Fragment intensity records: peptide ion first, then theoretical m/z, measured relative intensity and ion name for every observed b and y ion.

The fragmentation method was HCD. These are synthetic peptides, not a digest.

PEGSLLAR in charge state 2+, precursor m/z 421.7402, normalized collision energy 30
175.119 [9] <y(1)>
227.103 [23] <b(2)>
246.156 [4] <y(2)>
284.124 [5] <b(3)>
359.240 [6] <y(3)>
371.156 [2] <b(4)>
472.324 [6] <y(4)>
484.240 [1] <b(5)>
559.356 [7] <y(5)>
597.324 [1] <b(6)>
616.378 [100] <y(6)>
745.420 [79] <y(7)>

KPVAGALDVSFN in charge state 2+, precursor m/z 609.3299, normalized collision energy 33
133.061 [100] <y(1)>
226.155 [5] <b(2)>
262.663 [1] <b(6)++>
280.129 [49] <y(2)>
319.205 [1] <b(7)++>
325.223 [12] <b(3)>
367.161 [6] <y(3)>
376.719 [9] <b(8)++>
396.261 [6] <b(4)>
426.253 [2] <b(9)++>
453.282 [3] <b(5)>
466.230 [1] <y(4)>
469.769 [7] <b(10)++>
524.319 [13] <b(6)>
637.403 [15] <b(7)>
752.430 [35] <b(8)>
851.499 [24] <b(9)>
938.531 [30] <b(10)>
1085.599 [8] <b(11)>

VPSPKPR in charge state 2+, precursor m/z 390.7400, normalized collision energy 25
197.128 [7] <b(2)>
249.163 [6] <y(4)++>
292.679 [9] <y(5)++>
341.206 [100] <y(6)++>
497.319 [24] <y(4)>
584.352 [33] <y(5)>
681.404 [21] <y(6)>

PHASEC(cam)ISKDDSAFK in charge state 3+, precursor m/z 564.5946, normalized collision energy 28
147.113 [17] <y(1)>
235.119 [61] <b(2)>
294.181 [9] <y(2)>
306.156 [5] <b(3)>
341.634 [3] <b(6)++>
365.218 [1] <y(3)>
405.703 [2] <y(7)++>
449.219 [11] <y(8)++>
452.250 [15] <y(4)>
505.761 [1] <y(9)++>
522.231 [6] <b(5)>
563.253 [3] <b(10)++>
567.277 [6] <y(5)>
585.777 [9] <y(10)++>
620.767 [9] <b(11)++>
650.298 [4] <y(11)++>
664.283 [5] <b(12)++>
693.814 [22] <y(12)++>
699.801 [10] <b(13)++>
729.332 [100] <y(13)++>
773.336 [4] <b(14)++>
795.345 [8] <b(7)>
797.862 [23] <y(14)++>
810.399 [9] <y(7)>
882.377 [4] <b(8)>
897.431 [23] <y(8)>
1010.515 [4] <y(9)>
1170.546 [1] <y(10)>

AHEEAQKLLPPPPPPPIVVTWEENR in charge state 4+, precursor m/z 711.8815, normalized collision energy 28
175.119 [13] <y(1)>
209.103 [12] <b(2)>
289.162 [9] <y(2)>
367.167 [7] <y(5)++>
373.205 [43] <b(10)+++>
405.556 [31] <b(11)+++>
417.691 [9] <y(6)++>
418.204 [20] <y(3)>
437.907 [46] <b(12)+++>
454.235 [11] <b(8)++>
470.258 [68] <b(13)+++>
502.609 [34] <b(14)+++>
510.777 [62] <b(9)++>
534.959 [15] <b(15)+++>
547.247 [40] <y(4)>
559.304 [44] <b(10)++>
607.830 [30] <b(11)++>
656.356 [25] <b(12)++>
670.354 [16] <y(11)++>
704.883 [24] <b(13)++>
733.326 [75] <y(5)>
753.409 [27] <b(14)++>
767.407 [9] <y(13)++>
793.446 [24] <y(21)+++>
815.933 [9] <y(14)++>
834.374 [100] <y(6)>
879.474 [5] <y(23)+++>
907.004 [50] <b(17)++>
933.442 [56] <y(7)>
956.538 [22] <b(18)++>
969.528 [6] <y(17)++>
1020.547 [55] <b(9)>
1032.511 [25] <y(8)>
1242.648 [24] <y(10)>
1339.700 [13] <y(11)>

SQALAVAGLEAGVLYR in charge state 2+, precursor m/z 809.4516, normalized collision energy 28
175.119 [15] <y(1)>
216.098 [29] <b(2)>
287.135 [57] <b(3)>
338.182 [9] <y(2)>
400.219 [15] <b(4)>
451.266 [15] <y(3)>
471.256 [31] <b(5)>
570.325 [18] <b(6)>
607.356 [13] <y(5)>
641.362 [10] <b(7)>
678.393 [22] <y(6)>
807.436 [33] <y(7)>
920.520 [17] <y(8)>
977.541 [96] <y(9)>
1048.579 [100] <y(10)>
1147.647 [53] <y(11)>
1218.684 [50] <y(12)>
1331.768 [10] <y(13)>
1402.805 [12] <y(14)>